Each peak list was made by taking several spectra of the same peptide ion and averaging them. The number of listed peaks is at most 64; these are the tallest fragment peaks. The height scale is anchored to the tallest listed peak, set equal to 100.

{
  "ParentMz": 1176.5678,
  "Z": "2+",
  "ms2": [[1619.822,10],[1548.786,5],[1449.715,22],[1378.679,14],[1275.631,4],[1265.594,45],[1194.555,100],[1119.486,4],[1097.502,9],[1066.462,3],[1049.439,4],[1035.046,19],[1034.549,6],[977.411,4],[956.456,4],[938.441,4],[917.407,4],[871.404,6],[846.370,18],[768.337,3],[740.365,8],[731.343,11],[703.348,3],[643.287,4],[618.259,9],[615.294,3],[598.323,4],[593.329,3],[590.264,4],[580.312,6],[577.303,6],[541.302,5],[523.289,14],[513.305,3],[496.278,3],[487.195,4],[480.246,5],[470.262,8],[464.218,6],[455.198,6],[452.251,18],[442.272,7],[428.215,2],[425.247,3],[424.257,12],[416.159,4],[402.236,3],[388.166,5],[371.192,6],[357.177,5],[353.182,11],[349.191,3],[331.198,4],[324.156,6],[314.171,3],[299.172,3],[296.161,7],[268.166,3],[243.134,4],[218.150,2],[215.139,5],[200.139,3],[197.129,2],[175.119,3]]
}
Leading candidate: ELAGVAGC[Dioxidation]AVAIAPPEMYIDMAK [almost certain]
Mods: dioxidation on C8; Chemical formula: C102H166N24O33S3; Share of listed intensity explained: 72%; Bonds covered: 19 of 22; Protein match: Triosephosphate isomerase (tpiA, P0A858); Taxon: Escherichia coli; Order taken from the database: E1-L2, P15-E16, A22-K23
Identified fragments: 200.139: y2-H2O, 215.139: a2, 218.150: y2, 243.134: b2, 296.161: b3-H2O, 299.172: internal AGVA, 314.171: b3, 324.156: internal PPE, 349.191: y3, 353.182: b4-H2O, 371.192: b4, 442.272: a5, 452.251: b5-H2O, 455.198: internal PPEM, 464.218: y4, 470.262: b5, 513.305: a6, 523.289: b6-H2O, 541.302: b6, 577.303: y5, 580.312: b7-H2O, 598.323: b7, 618.259: internal PPEMY, 731.343: internal PPEMYI, 740.365: y6, 871.404: y7, 956.456: b11-H2O, 1097.502: y9, 1194.555: y10, 1265.594: y11, 1378.679: y12, 1449.715: y13, 1548.786: y14, 1619.822: y15

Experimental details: Sample species: Escherichia coli. Fragmentation by HCD.